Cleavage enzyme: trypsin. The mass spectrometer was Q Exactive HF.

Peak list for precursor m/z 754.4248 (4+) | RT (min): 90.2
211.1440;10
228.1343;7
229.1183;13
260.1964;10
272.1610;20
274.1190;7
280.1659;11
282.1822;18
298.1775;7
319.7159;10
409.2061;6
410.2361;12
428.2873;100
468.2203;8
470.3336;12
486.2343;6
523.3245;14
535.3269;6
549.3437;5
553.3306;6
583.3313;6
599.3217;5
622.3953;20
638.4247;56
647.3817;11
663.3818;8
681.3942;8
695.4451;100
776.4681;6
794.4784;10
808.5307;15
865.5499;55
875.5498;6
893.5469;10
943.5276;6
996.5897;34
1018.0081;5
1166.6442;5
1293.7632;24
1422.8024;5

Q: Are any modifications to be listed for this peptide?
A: No, nothing to report.

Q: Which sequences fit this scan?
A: GLTPLAQIVSWAQAGVEPSIMGIGPIPAIK, probability 0.99

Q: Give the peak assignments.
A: 260.20 (y2), 428.29 (y4), 638.42 (y6), 319.72 (y6 2+), 695.45 (y7), 808.53 (y8), 865.55 (y9), 996.59 (y10), 1293.76 (y13), 647.38 (y13 2+), 1422.80 (y14), 272.16 (b3), 553.33 (b6), 681.39 (b7), 794.48 (b8), 893.55 (b9), 535.33 (b6-H2O), 663.38 (b7-H2O), 776.47 (b8-H2O), 211.14 (internal-PL), 228.13 (internal-AGV), 229.12 (internal-VE), 274.12 (internal-SW), 280.17 (internal-PSI-H2O), 282.18 (internal-PLA), 298.18 (internal-PSI), 523.32 (internal-PLAQI), 599.32 (internal-PSIMGI), 622.40 (internal-PLAQIV)

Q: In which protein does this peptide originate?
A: Acetyl-CoA acetyltransferase 2 (ACAT2, Q17QI3), residues 273 to 302.

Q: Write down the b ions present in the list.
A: b3, b6, b7, b8 and b9.

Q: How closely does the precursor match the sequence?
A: That is an error of +0.9 ppm, since the calculated m/z is 754.4241.

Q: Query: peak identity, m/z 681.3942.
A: The ion at m/z 681.3942 is b7, corresponding to the first 7 residues (GLTPLAQ), charge 1+.